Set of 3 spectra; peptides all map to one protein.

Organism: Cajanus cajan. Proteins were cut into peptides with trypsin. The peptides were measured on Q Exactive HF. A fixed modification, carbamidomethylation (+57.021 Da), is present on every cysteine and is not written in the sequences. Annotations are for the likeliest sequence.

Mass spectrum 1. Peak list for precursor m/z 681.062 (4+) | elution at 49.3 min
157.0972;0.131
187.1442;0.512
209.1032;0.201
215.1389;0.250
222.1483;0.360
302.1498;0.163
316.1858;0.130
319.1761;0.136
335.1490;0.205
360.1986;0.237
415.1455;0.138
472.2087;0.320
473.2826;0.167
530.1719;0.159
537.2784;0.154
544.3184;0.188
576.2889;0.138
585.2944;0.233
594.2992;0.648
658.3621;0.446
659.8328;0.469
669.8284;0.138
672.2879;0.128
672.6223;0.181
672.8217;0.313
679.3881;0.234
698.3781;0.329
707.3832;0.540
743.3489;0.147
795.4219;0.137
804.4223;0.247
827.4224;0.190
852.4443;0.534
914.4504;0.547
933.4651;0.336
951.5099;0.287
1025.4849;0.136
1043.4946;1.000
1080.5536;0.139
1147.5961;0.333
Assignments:
360.1986,y_4
473.2826,y_5 +L
544.3184,y_6 +A
658.3621,y_7 +N
795.4219,y_8 +H
852.4443,y_9 +G
951.5099,y_10 +V
1080.5536,y_11 +E
669.8284,y_14 2+ +GNS
743.3489,y_15 2+ +M[Oxidation]
672.2879,y_20 3+
209.1032,b_2 +AH
537.2784,b_6
594.2992,b_7 +G
707.3832,b_8 +L
576.2889,b_7-H2O
679.3881,a_8
415.1455,PSDD internal
530.1719,PSDDD internal
672.6223,y_20 3+ isotope
Suggested sequence: AHGTAVGLPSDDDM[Oxidation]GNSEVGHNALGAGR (prob. 0.99)
Looks chimeric with: TITLESSAAQVNK (2+), giving b_2 215.1389, b_3 316.1858, y_8 804.4223, y_9 933.4651, y_11 1147.5961

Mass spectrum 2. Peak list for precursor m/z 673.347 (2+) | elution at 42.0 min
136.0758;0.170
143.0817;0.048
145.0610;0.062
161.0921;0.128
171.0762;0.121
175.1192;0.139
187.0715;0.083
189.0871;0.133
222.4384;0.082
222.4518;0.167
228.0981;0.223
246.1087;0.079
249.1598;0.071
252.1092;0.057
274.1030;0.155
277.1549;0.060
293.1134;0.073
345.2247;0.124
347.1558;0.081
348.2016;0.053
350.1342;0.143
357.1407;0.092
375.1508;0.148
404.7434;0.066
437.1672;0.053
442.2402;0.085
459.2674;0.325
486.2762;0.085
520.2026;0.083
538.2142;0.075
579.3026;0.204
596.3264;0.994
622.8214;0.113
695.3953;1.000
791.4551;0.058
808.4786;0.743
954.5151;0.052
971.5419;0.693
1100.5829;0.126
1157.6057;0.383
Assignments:
175.1192,y_1 +R
345.2247,y_3 +GI
459.2674,y_4 +N
596.3264,y_5 +H
695.3953,y_6 +V
348.2016,y_6 2+
808.4786,y_7 +L
404.7434,y_7 2+
971.5419,y_8 +Y
486.2762,y_8 2+
1100.5829,y_9 +E
1157.6057,y_10 +G
579.3026,y_10 2+
622.8214,y_11 2+ +S
189.0871,b_2 +TS
246.1087,b_3 +G
375.1508,b_4 +E
538.2142,b_5 +Y
442.2402,y_4-NH3
791.4551,y_7-NH3
954.5151,y_8-NH3
171.0762,b_2-H2O
228.0981,b_3-H2O
357.1407,b_4-H2O
520.2026,b_5-H2O
161.0921,a_2
347.1558,a_4
145.0610,SG internal
187.0715,GE internal
249.1598,YL-CO internal
252.1092,HN internal
274.1030,SGE internal
277.1549,YL internal
293.1134,EY internal
350.1342,GEY internal
437.1672,SGEY internal
136.0758,immonium Y
Suggested sequence: TSGEYLVHNGIR (prob. 0.99)

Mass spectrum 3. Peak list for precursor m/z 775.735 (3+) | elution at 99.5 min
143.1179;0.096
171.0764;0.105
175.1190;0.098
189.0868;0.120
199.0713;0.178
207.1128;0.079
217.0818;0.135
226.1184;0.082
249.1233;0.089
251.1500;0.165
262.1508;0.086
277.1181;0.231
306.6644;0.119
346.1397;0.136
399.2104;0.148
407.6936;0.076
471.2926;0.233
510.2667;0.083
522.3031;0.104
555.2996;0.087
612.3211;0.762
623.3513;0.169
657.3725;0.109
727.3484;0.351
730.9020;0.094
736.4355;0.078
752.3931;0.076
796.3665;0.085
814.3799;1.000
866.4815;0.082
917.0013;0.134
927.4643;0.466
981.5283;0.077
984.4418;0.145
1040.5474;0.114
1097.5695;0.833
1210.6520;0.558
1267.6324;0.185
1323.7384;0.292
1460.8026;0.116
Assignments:
175.1190,y_1 +R
262.1508,y_2 +S
399.2104,y_3 +H
555.2996,y_5 +GV
612.3211,y_6 +G
306.6644,y_6 2+
727.3484,y_7 +D
814.3799,y_8 +S
407.6936,y_8 2+
927.4643,y_9 +L
1040.5474,y_10 +L
1097.5695,y_11 +G
1210.6520,y_12 +I
1323.7384,y_13 +L
1460.8026,y_14 +H
730.9020,y_14 2+
866.4815,y_17 2+ +GTL
917.0013,y_18 2+ +T
981.5283,y_19 2+ +E
217.0818,b_2 +ES
796.3665,y_8-H2O
199.0713,b_2-H2O
346.1397,b_3-H2O
984.4418,b_9-H2O
1267.6324,b_12-H2O
189.0868,a_2
249.1233,FE-CO internal
251.1500,LH internal
277.1181,FE internal
Suggested sequence: ESFETGTLHLIGLLSDGGVHSR (prob. 0.99)

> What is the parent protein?
2,3-bisphosphoglycerate-independent phosphoglycerate mutase (KK1_036212, A0A151RIP9).

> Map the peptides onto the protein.
AHGTAVGLPSDDDMGNSEVGHNALGAGR (17-44), ESFETGTLHLIGLLSDGGVHSR (73-94), TSGEYLVHNGIR (293-304).

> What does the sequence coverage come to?
They cover 62 of 510 residues (12%).